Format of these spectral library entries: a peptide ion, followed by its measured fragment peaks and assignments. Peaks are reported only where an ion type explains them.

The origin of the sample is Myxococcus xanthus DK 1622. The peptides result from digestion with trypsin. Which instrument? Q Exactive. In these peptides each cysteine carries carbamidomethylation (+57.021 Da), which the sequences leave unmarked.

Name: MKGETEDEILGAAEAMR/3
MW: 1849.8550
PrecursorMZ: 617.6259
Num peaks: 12
158.093 6 y1-NH3
175.119 27 y1
289.135 6 y2-NH3
377.196 17 y3
506.239 17 y4
577.275 24 y5
648.313 18 y6
705.335 100 y7
791.330 6 b7
818.420 25 y8
920.368 30 b8
1033.453 22 b9
How sure: high

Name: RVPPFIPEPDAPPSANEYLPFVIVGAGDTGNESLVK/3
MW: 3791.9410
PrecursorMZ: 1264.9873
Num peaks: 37
284.125 4 int. PDA
344.197 38 int. PFV
446.299 9 y4
455.266 12 int. PPFI
457.281 28 int. LPFV
510.221 5 int. PEPDA
556.351 9 int. PFVIV
596.266 16 int. PPSANE
682.442 10 a6
710.435 43 b6
746.406 11 y7
847.450 32 y8
851.952 10 y17++
907.956 15 b17++
908.462 19 b17++ 13C
936.530 26 b8
962.479 11 y9
989.486 19 b18++
1002.482 4 y10-NH3
1019.503 45 y10
1046.033 33 b19++
1090.537 22 y11
1147.559 100 y12
1168.087 5 b21++
1217.625 5 b22++
1218.136 10 b22++ 13C
1219.650 45 b11
1246.629 55 y13
1359.716 44 y14
1458.791 13 y15
1571.825 9 b15
1685.875 5 b16
1702.901 81 y17
1814.912 4 b17
1815.965 11 y18
1977.967 5 b18
2091.068 48 b19
How sure: high

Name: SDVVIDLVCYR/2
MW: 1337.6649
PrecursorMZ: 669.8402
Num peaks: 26
158.093 3 y1-NH3
171.149 10 int. VV-CO
175.071 5 a2
175.119 20 y1
185.165 7 int. VI-CO
199.144 8 int. VV
201.123 3 int. ID-CO
203.066 26 b2
213.159 4 int. VI
229.118 4 int. ID
274.140 14 a3
284.124 3 b3-H2O
302.135 100 b3
328.187 6 int. VID
338.182 6 y2
373.209 9 a4
401.202 25 b4
481.188 6 y3-NH3
498.212 17 y3
597.281 22 y4
629.314 4 b6
710.365 34 y5
825.392 64 y6
938.477 71 y7
1037.545 31 y8
1136.615 3 y9
How sure: high